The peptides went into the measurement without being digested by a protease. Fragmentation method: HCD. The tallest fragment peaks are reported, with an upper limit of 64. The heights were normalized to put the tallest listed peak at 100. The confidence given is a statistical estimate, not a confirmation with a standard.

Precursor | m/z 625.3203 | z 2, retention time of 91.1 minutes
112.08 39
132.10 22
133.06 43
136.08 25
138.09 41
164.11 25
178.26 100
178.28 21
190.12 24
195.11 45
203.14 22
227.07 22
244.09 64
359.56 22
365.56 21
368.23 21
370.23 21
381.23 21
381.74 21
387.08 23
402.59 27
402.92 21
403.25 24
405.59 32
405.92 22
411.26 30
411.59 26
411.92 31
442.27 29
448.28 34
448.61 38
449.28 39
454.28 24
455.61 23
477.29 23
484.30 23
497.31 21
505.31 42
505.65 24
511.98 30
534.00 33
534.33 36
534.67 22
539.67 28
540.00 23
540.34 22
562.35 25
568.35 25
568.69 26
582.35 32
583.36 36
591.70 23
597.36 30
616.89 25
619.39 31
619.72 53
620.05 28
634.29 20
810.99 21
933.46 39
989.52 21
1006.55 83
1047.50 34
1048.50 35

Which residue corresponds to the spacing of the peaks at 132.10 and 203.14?
Gap of 71.04 observed, consistent with residue mass 71.04 for alanine (A).

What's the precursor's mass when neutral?
1248.626 Da, i.e. (m/z − 1.00728) × 2.

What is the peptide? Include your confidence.
DQYARIWNAL, secure

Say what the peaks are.
132.10	y1 +L
203.14	y2 +A
1006.55	y8
244.09	b2 +DQ
634.29	b5 +YAR
933.46	b7 +IW
1047.50	b8 +N
989.52	y8-NH3
227.07	b2-NH3
136.08	immonium Y
1048.50	b8+i

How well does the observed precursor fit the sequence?
The calculated value is m/z 625.3198, and the resulting error is +0.7 ppm.

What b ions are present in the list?
b2, b5, b7 and b8.